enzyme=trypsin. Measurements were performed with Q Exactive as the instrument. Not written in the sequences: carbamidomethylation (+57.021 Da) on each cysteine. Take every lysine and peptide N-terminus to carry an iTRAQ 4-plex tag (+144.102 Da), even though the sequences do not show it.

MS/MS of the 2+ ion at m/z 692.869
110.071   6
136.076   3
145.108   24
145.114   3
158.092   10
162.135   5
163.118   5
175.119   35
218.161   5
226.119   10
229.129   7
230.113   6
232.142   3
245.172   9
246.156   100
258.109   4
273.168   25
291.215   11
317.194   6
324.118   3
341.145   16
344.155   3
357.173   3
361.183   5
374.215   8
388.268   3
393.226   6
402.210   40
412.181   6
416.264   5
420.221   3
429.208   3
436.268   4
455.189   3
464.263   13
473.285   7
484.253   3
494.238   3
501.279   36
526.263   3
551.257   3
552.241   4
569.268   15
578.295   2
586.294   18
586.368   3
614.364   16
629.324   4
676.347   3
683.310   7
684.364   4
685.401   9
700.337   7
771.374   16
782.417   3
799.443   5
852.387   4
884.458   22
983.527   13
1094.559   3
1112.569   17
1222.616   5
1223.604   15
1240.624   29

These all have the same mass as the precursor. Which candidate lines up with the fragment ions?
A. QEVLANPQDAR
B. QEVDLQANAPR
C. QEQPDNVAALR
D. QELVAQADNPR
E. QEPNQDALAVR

Option A, QEVLANPQDAR. Compare the matched b and y ions: 15 for A, 7 for B, 5 for C, 9 for D and 5 for E.

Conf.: 99%
Fragment ions: tag ion = 145.108, y1-17 = 158.092, y1 = 175.119, PQ internal = 226.119, y2-17 = 229.129, a1 = 245.172, y2 = 246.156, b1 = 273.168, PQD internal = 341.145, y3-17 = 344.155, y3 = 361.183, a2 = 374.215, b2 = 402.210, PQDA internal = 412.181, NPQD internal = 455.189, a3 = 473.285, b3-17 = 484.253, b3 = 501.279, y5-17 = 569.268, y5 = 586.294, a4 = 586.368, b4 = 614.364, y6-17 = 683.310, b5 = 685.401, y6 = 700.337, y7 = 771.374, b6-17 = 782.417, b6 = 799.443, y8 = 884.458, y9 = 983.527, y10-18 = 1094.559, y10 = 1112.569